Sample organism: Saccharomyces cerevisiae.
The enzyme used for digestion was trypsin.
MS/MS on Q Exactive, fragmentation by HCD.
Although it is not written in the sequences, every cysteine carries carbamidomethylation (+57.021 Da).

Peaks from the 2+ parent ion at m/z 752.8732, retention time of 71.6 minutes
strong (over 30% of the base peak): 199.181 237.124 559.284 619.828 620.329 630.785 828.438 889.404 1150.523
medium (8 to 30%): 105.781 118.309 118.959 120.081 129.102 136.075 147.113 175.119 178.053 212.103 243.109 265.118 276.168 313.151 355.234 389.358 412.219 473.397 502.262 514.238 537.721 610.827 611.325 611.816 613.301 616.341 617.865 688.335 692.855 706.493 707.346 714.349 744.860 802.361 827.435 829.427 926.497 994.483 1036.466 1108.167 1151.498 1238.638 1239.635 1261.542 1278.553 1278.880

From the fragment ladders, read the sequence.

Precursor m/z = 752.8732, charge = 2+, neutral mass = 1503.732 Da.

The y-ion series, read from the C-terminus, with a start of 19.018 (water plus a proton):
y1 175.119: +156.101 = R
y2 276.168: +101.049 = T
y4 502.262: +226.094 = a gap consistent with E + P
y5 559.284: +57.022 = G
y6 688.335: +129.051 = E
y7 802.361: +114.026 = N
y8 889.404: +87.043 = S
y9 1036.466: +147.062 = F
y10 1150.523: +114.057 = N
MH+ minus the last y ion: 354.22 = a gap (residues unknown)

b-ion series, N-terminus onward, starting at 1.007 (a proton):
b(n) 355.234: +354.227 = a gap (residues unknown)
b(n) 616.341: +261.107 = a gap consistent with F + N

The steps fix {354.227}NFSNEG{226.094}TR, where a mass stands for residues that they leave open.

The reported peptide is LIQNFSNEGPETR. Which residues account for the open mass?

LIQ weighs 354.227, for the gap of 354.227.
PE weighs 226.095, for the gap of 226.094.
The peptide's calculated mass is 1503.732 Da.

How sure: 0.99
Assignments: immonium F = 120.081, y1 = 175.119, a2 = 199.181, y2 = 276.168, b3 = 355.234, y4 = 502.262, y5 = 559.284, b5 = 616.341, y11-H2O²⁺ = 630.785, y6 = 688.335, y7 = 802.361, y8 = 889.404, y9 = 1036.466, y10 = 1150.523, y11-NH3 = 1261.542, y11 = 1278.553